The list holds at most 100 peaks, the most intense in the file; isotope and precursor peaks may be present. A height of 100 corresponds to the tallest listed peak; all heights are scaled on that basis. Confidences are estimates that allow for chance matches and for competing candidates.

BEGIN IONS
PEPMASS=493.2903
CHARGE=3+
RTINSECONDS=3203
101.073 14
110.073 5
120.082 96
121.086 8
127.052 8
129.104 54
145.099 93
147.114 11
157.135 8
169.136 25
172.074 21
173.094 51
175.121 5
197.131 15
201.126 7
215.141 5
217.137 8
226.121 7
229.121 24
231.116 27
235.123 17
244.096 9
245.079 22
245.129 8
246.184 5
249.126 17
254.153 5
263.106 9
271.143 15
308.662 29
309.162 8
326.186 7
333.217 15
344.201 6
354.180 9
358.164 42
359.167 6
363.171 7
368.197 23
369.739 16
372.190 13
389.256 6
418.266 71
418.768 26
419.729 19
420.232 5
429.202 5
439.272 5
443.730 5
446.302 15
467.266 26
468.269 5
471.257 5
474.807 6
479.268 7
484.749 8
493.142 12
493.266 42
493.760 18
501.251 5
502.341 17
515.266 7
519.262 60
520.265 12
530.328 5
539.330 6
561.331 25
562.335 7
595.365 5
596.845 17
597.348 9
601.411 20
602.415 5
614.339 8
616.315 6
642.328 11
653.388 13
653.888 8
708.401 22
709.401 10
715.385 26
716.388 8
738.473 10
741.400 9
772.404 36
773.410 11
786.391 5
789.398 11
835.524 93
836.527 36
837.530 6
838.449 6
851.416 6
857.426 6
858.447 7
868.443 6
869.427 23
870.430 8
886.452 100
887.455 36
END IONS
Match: TALDEIPHVILTR
How sure: 0.99
Other possibilities: none
Modified residues: none; Monoisotopic mass: 1476.8300 Da; Precursor mass error: +12.9 ppm; Intensity explained: 32%; Cleavages seen: 10 of 12; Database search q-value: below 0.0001; From protein: D-3-phosphoglycerate dehydrogenase (KII88_03670, A0AB35FYQ2); Location: 373-385; Species: Leuconostoc gelidum; Measured neutral mass: 1476.849 Da; Order not fixed by the main ion series: T1-A2, L11-T12
What each peak is: 835.524 -> y7 | 145.099 -> a2 | 418.266 -> y7++ | 173.094 -> b2 | 358.164 -> internal LDE | 836.527 -> y7 iso1 | 418.768 -> y7++ iso1 | 601.411 -> y5 | 502.341 -> y4 | 596.845 -> y10++ | 369.739 -> y6++ | 653.388 -> y11++ | 738.473 -> y6 | 597.348 -> y10++ iso1 | 653.888 -> y11++ iso1 | 474.807 -> y8++ | 389.256 -> y3 | 539.330 -> y9++ | 837.530 -> y7 iso2 | 359.167 -> internal LDE iso1 | 175.121 -> y1 | 602.415 -> y5 iso1 | 530.328 -> y9-H2O++ | 110.073 -> Imm-H | 429.202 -> internal ALDE
Likely co-fragmented peptide: EFFDLSVK (2+), giving 147.114 -> y1 | 246.184 -> y2 | 333.217 -> y3 | 446.302 -> y4 | 561.331 -> y5 | 708.401 -> y6

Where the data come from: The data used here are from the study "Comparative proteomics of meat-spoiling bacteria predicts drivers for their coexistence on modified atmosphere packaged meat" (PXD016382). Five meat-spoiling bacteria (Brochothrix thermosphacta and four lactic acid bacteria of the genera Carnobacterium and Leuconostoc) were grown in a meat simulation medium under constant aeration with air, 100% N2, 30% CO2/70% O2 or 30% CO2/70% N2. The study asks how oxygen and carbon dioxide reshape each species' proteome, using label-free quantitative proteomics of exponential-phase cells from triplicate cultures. Recorded for this sample: material: bacterial cells; medium: meat simulation medium; time: exponential growth phase. Digestion of the proteins employed trypsin. Recorded with HCD fragmentation (instrument: Q Exactive HF-X).